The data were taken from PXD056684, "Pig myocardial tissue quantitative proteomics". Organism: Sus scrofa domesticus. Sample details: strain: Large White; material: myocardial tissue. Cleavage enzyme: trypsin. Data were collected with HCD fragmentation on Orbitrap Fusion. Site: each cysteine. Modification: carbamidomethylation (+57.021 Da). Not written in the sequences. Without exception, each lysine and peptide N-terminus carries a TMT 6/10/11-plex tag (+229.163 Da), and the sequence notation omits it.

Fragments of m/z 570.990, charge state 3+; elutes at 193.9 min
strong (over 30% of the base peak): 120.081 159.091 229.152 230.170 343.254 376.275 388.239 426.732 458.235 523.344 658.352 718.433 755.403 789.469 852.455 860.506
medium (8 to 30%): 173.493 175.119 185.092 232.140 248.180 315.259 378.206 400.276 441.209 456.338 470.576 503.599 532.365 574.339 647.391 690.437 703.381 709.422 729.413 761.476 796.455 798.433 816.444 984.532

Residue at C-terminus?
Lysine (K).

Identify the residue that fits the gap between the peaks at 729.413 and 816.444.
Difference 87.031, in line with serine (S) (residue mass 87.032).

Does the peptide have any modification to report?
No modifications to list.

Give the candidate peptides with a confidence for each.
GTPPFSVSWFK
Reliability: firm

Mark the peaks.
y1 376.275; y2 523.344; tag ion 230.170; b2 388.239; F immonium 120.081; W immonium 159.091; b6-H2O 798.433; b6 816.444; y4 796.455; b5 729.413; y3 709.422; b8-H2O 984.532

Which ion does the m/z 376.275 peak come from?
The ion observed at m/z 376.275 is y1. It represents the last residue (K), charge 1+.